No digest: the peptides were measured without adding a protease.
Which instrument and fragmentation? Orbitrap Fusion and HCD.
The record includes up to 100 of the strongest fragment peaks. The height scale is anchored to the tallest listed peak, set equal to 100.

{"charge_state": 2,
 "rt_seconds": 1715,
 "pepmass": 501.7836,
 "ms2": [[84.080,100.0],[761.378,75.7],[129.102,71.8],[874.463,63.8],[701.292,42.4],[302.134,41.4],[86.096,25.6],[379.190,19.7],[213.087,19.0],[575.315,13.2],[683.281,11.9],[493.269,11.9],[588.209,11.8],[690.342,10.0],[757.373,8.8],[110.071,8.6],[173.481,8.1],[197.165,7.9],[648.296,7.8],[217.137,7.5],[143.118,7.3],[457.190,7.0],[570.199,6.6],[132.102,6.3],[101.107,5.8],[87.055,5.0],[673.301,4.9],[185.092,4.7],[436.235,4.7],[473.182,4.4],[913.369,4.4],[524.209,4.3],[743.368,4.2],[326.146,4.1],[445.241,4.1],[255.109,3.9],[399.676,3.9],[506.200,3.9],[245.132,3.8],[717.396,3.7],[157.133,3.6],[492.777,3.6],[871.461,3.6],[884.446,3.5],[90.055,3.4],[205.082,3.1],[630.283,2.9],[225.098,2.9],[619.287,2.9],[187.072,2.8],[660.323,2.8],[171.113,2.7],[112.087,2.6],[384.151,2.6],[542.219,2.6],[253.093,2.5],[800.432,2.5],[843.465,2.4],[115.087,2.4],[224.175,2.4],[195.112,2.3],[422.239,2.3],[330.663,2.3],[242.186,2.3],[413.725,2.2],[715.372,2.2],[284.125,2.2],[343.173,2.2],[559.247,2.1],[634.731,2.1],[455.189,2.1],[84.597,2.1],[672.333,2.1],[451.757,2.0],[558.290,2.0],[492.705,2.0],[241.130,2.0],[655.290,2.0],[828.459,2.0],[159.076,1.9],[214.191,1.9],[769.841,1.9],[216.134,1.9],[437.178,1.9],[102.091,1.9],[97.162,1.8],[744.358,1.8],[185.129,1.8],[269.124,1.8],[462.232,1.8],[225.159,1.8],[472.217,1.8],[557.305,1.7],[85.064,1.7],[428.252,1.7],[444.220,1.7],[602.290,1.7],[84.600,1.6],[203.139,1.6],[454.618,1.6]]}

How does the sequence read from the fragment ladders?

The precursor has m/z 501.7836 and charge 2+, which gives a neutral mass of 1001.553 Da.

We read the y series from the C-terminus, starting from water plus a proton (19.018):
y1 132.102: +113.084 = L/I
y2 203.139: +71.037 = A
y? 575.315: +372.176 = tentatively W + W
y? 690.342: +115.027 = D
y? 761.378: +71.036 = A
y? 874.463: +113.085 = L/I
What remains between the final y ion and the whole peptide (MH+)? 128.10 = K

Stepping through the b ions from the N-terminus, beginning from a proton (1.007):
b2 242.186: +241.179 = possibly K + L/I
b? 428.252: +186.066 = possibly W, or A + D, or E + G
b? 800.432: +372.180 = a stretch that the mass alone does not identify
b? 871.461: +71.029 = A
From the last b ion up to MH+ less water: 113.09 = L/I

Partial sequence: KLAD[gap 372.180]AL. Read L as L or I.

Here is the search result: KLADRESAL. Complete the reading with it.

RES weighs 372.176, for the gap of 372.180.
Its calculated mass is 1001.551 Da, and the precursor gives 1001.553.

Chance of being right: 99%
Peak labels: K-17 immonium 84.080 | L/I immonium 86.096 | a(1) 101.107 | R-17 immonium 112.087 | y(1) 132.102 | y(2)-18 185.129 | y(2) 203.139 | a(2) 214.191 | b(2)-18 224.175 | b(2)-17 225.159 | b(2) 242.186 | internal-ADR 343.173 | b(4) 428.252 | b(8)^2 436.235 | internal-RESA 444.220 | internal-ADRE 472.217 | p-18^2 492.777 | p-17^2 493.269 | y(5)-18 557.305 | y(5)-17 558.290 | y(5) 575.315 | y(6)-18 672.333 | y(6) 690.342 | y(7)-18 743.368 | y(7)-17 744.358 | y(7) 761.378 | b(7) 800.432 | a(8) 843.465 | b(8) 871.461 | y(8) 874.463